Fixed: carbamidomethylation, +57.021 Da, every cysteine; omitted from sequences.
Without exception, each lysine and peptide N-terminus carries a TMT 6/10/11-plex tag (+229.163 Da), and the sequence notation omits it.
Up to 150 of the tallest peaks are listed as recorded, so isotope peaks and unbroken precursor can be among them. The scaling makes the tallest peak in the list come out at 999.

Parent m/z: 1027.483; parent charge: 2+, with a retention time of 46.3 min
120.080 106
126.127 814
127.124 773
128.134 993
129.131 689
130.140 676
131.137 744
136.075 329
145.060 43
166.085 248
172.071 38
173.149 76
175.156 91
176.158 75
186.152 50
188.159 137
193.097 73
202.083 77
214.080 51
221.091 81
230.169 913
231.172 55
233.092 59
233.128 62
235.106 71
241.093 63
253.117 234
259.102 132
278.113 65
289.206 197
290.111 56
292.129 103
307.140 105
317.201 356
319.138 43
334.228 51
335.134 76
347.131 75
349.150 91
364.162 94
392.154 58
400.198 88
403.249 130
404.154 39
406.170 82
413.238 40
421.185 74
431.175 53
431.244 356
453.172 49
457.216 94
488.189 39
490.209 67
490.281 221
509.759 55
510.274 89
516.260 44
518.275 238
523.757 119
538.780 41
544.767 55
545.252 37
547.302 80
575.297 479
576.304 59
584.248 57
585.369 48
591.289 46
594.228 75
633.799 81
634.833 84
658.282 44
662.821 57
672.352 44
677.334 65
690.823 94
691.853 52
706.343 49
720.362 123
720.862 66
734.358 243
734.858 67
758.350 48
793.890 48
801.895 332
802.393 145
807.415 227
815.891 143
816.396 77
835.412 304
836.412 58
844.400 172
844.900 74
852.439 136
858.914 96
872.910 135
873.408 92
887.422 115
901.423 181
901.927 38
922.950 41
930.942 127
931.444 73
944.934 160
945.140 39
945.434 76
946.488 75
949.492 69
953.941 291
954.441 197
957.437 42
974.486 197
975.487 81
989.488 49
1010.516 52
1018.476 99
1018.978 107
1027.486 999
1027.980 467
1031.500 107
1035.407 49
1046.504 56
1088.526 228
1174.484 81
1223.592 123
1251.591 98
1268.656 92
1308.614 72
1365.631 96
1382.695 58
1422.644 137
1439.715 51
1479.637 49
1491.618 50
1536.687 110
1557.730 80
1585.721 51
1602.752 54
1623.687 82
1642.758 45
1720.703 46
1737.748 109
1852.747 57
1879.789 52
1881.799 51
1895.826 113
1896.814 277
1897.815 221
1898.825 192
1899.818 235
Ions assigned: 166.085 -> y1, 253.117 -> y2, 1035.407 -> y12, 1536.687 -> y16, 1737.748 -> y18, 317.201 -> b1, 431.244 -> b2, 518.275 -> b3, 575.297 -> b4, 672.352 -> b5, 835.412 -> b6, 677.334 -> b11^2, 734.358 -> b13^2, 815.891 -> b14^2, 844.400 -> b15^2, 872.910 -> b16^2, 901.423 -> b17^2, 944.934 -> b18^2, 235.106 -> y2-H2O, 292.129 -> y3-H2O, 349.150 -> y4-H2O, 406.170 -> y5-H2O, 413.238 -> b2-H2O, 289.206 -> a1, 403.249 -> a2, 490.281 -> a3, 547.302 -> a4, 807.415 -> a6, 1018.476 -> p-H2O^2, 145.060 -> int SG, 172.071 -> int GGG, 193.097 -> int GY-CO, 202.083 -> int NS, 221.091 -> int GY, 241.093 -> int NSG-H2O, 259.102 -> int NSG, 278.113 -> int GGY, 335.134 -> int GGYG, 120.080 -> imm. F, 136.075 -> imm. Y, 230.169 -> cleaved tag, 126.127 -> tag reporter, 127.124 -> tag reporter, 128.134 -> tag reporter, 129.131 -> tag reporter, 130.140 -> tag reporter, 131.137 -> tag reporter, 231.172 -> cleaved tag 13C, 576.304 -> b4 13C, 734.858 -> b13^2 13C, 816.396 -> b14^2 13C, 836.412 -> b6 13C, 844.900 -> b15^2 13C, 873.408 -> b16^2 13C, 901.927 -> b17^2 13C, 945.434 -> b18^2 13C, 1018.978 -> p-H2O^2 13C
Interpretation: SNSGPYR(me2)GGYGGGYGGGSF
Confidence: very low
Measured neutral mass: 2052.951 Da

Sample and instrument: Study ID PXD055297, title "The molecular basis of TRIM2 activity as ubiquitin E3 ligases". The study's record names Homo sapiens and Mus musculus. The sample: method: TMT isobaric labelling, high pH reversed-phase fractionation, nanoLC-MS/MS DDA; fraction: fraction 11. Protease used: trypsin. How were the ions fragmented? By HCD.